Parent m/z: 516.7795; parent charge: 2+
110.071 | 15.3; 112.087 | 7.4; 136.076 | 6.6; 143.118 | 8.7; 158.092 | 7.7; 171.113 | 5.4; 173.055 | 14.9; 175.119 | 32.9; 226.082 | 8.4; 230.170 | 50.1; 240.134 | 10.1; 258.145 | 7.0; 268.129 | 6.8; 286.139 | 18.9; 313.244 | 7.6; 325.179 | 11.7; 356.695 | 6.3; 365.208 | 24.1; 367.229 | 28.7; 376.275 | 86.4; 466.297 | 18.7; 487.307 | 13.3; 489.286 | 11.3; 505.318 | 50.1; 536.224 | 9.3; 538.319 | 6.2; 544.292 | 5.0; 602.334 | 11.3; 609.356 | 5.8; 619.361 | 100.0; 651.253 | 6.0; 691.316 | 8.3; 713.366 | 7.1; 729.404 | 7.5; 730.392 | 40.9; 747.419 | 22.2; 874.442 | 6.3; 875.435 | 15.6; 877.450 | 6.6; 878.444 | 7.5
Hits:
  DGLQNEK(+229.16), probability 99%
Modified residues: a TMT 6/10/11-plex tag on K7
Molecular formula: C40[13C]4H74N11[15N]O16
Precursor mass error: -0.6 ppm
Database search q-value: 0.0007
Neutral mass: 1031.544 Da
Stretches of unproven order: D1-G2
Explained peaks: {"y1+": 376.275, "y2+": 505.318, "y3+": 619.361, "y4+": 747.419, "b2+": 173.055, "b3+": 286.139, "y2-H2O+": 487.307, "y3-NH3+": 602.334, "y4-H2O+": 729.404, "y4-NH3+": 730.392, "y4-H2O++": 365.208, "b3-H2O+": 268.129, "a3+": 258.145, "GL-CO internal": 143.118, "GL internal": 171.113, "tag ion": 230.170}

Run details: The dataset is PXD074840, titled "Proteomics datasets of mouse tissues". The biological material was derived from Mus musculus. Recorded for this sample: strain: C57BL/6N; sex: male and female mixed in TMT set. Proteolysis was carried out with trypsin. Data were collected with HCD fragmentation on Orbitrap Exploris 240.